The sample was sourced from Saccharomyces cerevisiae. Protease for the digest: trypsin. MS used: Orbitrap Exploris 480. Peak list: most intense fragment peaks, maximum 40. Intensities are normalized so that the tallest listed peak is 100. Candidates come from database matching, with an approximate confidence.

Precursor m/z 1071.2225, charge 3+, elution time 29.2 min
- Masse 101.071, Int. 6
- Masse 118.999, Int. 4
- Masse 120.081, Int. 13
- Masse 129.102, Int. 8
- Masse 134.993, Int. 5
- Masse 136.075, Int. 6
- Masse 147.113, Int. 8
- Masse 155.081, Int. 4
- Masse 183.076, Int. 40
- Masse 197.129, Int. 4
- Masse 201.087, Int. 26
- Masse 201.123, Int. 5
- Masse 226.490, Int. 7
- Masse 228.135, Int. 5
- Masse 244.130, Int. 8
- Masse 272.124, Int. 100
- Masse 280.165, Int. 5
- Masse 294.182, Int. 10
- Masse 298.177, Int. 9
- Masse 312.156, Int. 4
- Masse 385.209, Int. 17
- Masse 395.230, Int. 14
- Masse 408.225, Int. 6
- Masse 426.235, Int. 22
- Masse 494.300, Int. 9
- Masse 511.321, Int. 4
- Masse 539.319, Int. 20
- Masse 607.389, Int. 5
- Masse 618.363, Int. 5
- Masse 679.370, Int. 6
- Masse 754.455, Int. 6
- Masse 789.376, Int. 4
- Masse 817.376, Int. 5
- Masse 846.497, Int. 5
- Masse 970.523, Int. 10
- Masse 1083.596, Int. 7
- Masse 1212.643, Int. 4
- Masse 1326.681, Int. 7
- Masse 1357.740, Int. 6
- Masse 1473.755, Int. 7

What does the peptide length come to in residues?
Number of residues: 28.

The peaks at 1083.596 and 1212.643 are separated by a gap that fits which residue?
The gap is 129.047, which matches glutamate (E), residue mass 129.043.

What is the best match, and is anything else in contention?
(ac)-SAALPSIQLPVDYNNLFNEITDFLVTFK
Probability: 99%

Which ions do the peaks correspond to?
* 101.071 = immonium Q
* 120.081 = immonium F
* 129.102 = y1-H2O+
* 136.075 = immonium Y
* 147.113 = y1+
* 183.076 = b2-H2O+
* 197.129 = internal PV
* 201.087 = b2+
* 201.123 = internal SI
* 228.135 = internal NL
* 244.130 = a3+
* 272.124 = b3+
* 280.165 = internal LPS-H2O
* 294.182 = y2+
* 298.177 = internal LPS
* 312.156 = internal PVD
* 385.209 = b4+
* 395.230 = y3+
* 426.235 = y7-H2O++
* 494.300 = y4+
* 539.319 = internal PSIQL
* 607.389 = y5+
* 754.455 = y6+
* 970.523 = y8+
* 1083.596 = y9+
* 1212.643 = y10+
* 1326.681 = y11+
* 1473.755 = y12+

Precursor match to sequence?
Theory gives m/z 1071.2236; the error is then -1.0 ppm.

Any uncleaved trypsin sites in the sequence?
None were missed.